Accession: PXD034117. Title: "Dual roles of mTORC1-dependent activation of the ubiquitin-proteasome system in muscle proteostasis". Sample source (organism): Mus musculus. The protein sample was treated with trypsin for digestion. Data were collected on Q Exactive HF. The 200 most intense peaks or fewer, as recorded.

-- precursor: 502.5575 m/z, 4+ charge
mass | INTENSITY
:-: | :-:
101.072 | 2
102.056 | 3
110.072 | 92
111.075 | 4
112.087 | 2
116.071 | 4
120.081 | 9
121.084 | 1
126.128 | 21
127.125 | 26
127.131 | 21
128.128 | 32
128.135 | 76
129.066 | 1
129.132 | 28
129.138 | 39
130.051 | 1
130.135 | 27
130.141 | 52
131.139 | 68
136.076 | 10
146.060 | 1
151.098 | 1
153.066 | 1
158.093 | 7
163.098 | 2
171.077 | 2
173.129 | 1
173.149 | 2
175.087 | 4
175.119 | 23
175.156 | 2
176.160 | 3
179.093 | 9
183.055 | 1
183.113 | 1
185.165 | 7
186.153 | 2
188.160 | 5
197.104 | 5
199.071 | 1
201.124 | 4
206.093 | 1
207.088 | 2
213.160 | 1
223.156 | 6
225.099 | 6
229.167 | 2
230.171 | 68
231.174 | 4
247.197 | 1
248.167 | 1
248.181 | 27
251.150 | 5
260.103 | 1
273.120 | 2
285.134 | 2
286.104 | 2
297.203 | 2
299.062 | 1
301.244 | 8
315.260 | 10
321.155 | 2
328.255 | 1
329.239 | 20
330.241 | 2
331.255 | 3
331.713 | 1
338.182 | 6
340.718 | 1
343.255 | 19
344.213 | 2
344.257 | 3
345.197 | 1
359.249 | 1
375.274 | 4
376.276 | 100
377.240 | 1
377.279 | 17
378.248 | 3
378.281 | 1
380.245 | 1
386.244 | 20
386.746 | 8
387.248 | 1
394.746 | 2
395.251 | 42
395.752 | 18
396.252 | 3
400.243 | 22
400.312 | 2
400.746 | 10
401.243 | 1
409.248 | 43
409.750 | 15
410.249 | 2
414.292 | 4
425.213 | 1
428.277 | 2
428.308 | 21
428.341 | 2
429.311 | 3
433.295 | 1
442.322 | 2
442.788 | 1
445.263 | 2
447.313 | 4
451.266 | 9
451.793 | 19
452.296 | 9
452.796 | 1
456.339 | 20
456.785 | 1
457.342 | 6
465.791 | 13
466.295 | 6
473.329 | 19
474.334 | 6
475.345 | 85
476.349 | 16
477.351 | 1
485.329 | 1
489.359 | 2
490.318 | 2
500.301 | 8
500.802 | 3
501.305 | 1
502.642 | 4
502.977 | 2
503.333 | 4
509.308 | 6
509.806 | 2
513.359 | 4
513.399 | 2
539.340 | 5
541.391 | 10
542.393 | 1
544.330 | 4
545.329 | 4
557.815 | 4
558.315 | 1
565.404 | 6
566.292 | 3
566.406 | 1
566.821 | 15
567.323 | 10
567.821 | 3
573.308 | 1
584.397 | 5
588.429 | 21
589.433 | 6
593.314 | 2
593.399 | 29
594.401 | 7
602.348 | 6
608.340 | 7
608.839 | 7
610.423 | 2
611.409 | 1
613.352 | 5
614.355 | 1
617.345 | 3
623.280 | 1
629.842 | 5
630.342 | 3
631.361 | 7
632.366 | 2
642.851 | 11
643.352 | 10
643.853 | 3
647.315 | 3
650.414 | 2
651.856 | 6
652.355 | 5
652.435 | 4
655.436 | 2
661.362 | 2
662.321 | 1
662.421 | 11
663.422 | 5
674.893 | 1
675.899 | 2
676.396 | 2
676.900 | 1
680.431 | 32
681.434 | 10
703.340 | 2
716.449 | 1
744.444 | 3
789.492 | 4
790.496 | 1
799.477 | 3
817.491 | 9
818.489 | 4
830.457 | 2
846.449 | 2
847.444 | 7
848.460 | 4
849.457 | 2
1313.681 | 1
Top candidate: [+229.1629]-ILHSHISDTSVIVK[+229.1629], probability 90%
Elemental formula: C85[13C]8H157N21[15N]2O25; Calculated mass: 2006.1930 Da; Mass error: +3.9 ppm; Intensity explained: 70%; Cleavages seen: 12 of 13; Observed mass: 2006.201 Da
Peak labels: 376.276 is y1; 475.345 is y2; 588.429 is y3; 343.255 is b1; 456.339 is b2; 593.399 is b3; 297.203 is b3++; 680.431 is b4; 340.718 is b4++; 817.491 is b5; 409.248 is b5++; 465.791 is b6++; 509.308 is b7++; 566.821 is b8++; 617.345 is b9++; 359.249 is y1-NH3; 662.421 is b4-H2O; 331.713 is b4-H2O++; 799.477 is b5-H2O; 400.243 is b5-H2O++; 456.785 is b6-H2O++; 500.301 is b7-H2O++; 557.815 is b8-H2O++; 608.340 is b9-H2O++; 651.856 is b10-H2O++; 315.260 is a1; 428.341 is a2; 565.404 is a3; 652.435 is a4; 789.492 is a5; 173.129 is int IS-CO; 183.113 is int IS-H2O; 185.165 is int VI-CO; 197.104 is int HS-CO; 201.124 is int IS; 207.088 is int HS-H2O; 213.160 is int VI; 223.156 is int LH-CO; 225.099 is int HS; 251.150 is int LH; 338.182 is int LHS; 401.243 is int TSVI; 425.213 is int SHIS; 110.072 is immonium H; 230.171 is tag ion; 126.128 is reporter; 127.125 is reporter; 127.131 is reporter; 128.128 is reporter; 128.135 is reporter; 129.132 is reporter; 129.138 is reporter; 130.135 is reporter; 130.141 is reporter; 131.139 is reporter; 111.075 is immonium H M+1; 231.174 is tag ion M+1; 344.257 is b1 M+1; 377.279 is y1 M+1; 378.281 is y1 M+2; 400.746 is b5-H2O++ M+1; 409.750 is b5++ M+1; 410.249 is b5++ M+2; 457.342 is b2 M+1; 466.295 is b6++ M+1; 476.349 is y2 M+1; 477.351 is y2 M+2; 500.802 is b7-H2O++ M+1; 501.305 is b7-H2O++ M+2; 509.806 is b7++ M+1; 558.315 is b8-H2O++ M+1; 566.406 is a3 M+1; 567.323 is b8++ M+1; 567.821 is b8++ M+2; 589.433 is y3 M+1; 594.401 is b3 M+1; 608.839 is b9-H2O++ M+1; 652.355 is b10-H2O++ M+1; 663.422 is b4-H2O M+1; 681.434 is b4 M+1; 790.496 is a5 M+1; 818.489 is b5 M+1